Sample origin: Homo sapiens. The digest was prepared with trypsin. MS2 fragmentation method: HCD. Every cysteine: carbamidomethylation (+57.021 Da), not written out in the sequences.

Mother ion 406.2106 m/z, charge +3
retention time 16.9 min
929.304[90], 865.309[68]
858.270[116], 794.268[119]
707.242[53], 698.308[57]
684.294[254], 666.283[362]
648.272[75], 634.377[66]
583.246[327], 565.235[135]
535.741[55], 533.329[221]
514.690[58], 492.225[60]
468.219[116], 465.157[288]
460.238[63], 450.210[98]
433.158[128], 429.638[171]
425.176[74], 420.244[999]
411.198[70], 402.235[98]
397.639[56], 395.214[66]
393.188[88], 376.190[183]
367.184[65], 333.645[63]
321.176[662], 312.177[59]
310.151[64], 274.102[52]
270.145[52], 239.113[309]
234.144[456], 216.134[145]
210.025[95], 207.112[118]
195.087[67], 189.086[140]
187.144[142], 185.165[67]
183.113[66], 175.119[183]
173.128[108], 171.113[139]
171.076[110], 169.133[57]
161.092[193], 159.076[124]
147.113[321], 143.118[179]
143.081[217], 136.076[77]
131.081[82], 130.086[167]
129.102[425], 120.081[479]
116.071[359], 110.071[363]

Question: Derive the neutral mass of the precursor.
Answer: Mass (neutral) 1215.610 Da, computed as (m/z − 1.00728) × 3.

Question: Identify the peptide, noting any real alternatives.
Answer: HTATGDTIVSSK
ID confidence: very strong
Runners-up: nothing close

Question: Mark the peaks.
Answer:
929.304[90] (?), 865.309[68] (?)
858.270[116] (?), 794.268[119] (?)
707.242[53] (?), 698.308[57] (?)
684.294[254] (b7), 666.283[362] (b7-H2O)
648.272[75] (?), 634.377[66] (y6)
583.246[327] (b6), 565.235[135] (b6-H2O)
535.741[55] (?), 533.329[221] (y5)
514.690[58] (?), 492.225[60] (?)
468.219[116] (b5), 465.157[288] (?)
460.238[63] (?), 450.210[98] (b5-H2O)
433.158[128] (?), 429.638[171] (?)
425.176[74] (?), 420.244[999] (y4)
411.198[70] (b4), 402.235[98] (y4-H2O)
397.639[56] (?), 395.214[66] (?)
393.188[88] (b4-H2O), 376.190[183] (?)
367.184[65] (?), 333.645[63] (b7-H2O++)
321.176[662] (y3), 312.177[59] (?)
310.151[64] (b3), 274.102[52] (TGD internal)
270.145[52] (?), 239.113[309] (b2)
234.144[456] (y2), 216.134[145] (y2-H2O)
210.025[95] (?), 207.112[118] (?)
195.087[67] (?), 189.086[140] (?)
187.144[142] (?), 185.165[67] (?)
183.113[66] (?), 175.119[183] (?)
173.128[108] (?), 171.113[139] (?)
171.076[110] (?), 169.133[57] (?)
161.092[193] (y3++), 159.076[124] (TG internal)
147.113[321] (y1), 143.118[179] (?)
143.081[217] (?), 136.076[77] (?)
131.081[82] (TG-CO internal), 130.086[167] (y1-NH3)
129.102[425] (y1-H2O), 120.081[479] (?)
116.071[359] (?), 110.071[363] (imm. H)

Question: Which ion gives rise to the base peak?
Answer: You are looking at y4 at m/z 420.244, which corresponds to the last 4 residues (VSSK), charge 1+.

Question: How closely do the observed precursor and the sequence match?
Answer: The theoretical value, m/z 406.2105, yields a relative error of +0.4 ppm.

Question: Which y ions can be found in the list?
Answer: y1, y2, y3, y4, y5 and y6.